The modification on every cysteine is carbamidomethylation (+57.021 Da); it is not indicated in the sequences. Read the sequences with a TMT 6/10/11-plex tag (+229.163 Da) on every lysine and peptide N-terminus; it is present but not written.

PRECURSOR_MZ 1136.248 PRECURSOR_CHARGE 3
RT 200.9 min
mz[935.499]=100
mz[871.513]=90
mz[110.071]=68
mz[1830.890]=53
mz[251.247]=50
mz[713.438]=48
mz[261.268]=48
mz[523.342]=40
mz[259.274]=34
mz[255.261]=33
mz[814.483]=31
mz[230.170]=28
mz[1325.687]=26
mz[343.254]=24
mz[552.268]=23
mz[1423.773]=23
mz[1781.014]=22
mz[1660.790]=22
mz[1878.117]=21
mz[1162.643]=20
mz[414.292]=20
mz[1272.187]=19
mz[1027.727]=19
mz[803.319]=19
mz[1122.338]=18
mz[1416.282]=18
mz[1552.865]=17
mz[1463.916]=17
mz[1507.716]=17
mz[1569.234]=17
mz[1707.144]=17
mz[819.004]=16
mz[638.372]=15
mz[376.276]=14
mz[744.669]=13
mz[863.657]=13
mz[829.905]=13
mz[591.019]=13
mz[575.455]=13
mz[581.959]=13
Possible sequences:
1) LAIADTGPPLEDMYDHIYVQPEADFK [90%]
Mods: only the fixed ones | Elemental formula: C150[13C]8H238N32[15N]2O47S | Cleavages seen: 11 of 25 | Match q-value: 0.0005 | Order not fixed by the main ion series: I3-D5, P8-I17, V19-Q20, P21-A23
Fragment matches: 935.499: y6 | 871.513: b7 | 110.071: imm. H | 713.438: b5 | 523.342: y2 | 814.483: b6 | 230.170: intact tag | 1325.687: y9 | 343.254: b1 | 552.268: PPLED internal | 1162.643: y8 | 414.292: b2 | 1507.716: b25-17^2 | 638.372: y3 | 376.276: y1

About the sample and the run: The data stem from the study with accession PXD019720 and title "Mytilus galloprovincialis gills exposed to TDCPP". Biological source: Mytilus galloprovincialis. Sample details: run type: fraction series; material: gills; mixed conditions: control, solvent control (acetone) and TDCPP 10 µg/L at 7 and 28 days; extract: high pH reversed-phase peptide fraction; fraction: fraction 4. Digestion of the proteins employed trypsin. Instrument: LTQ Orbitrap Elite.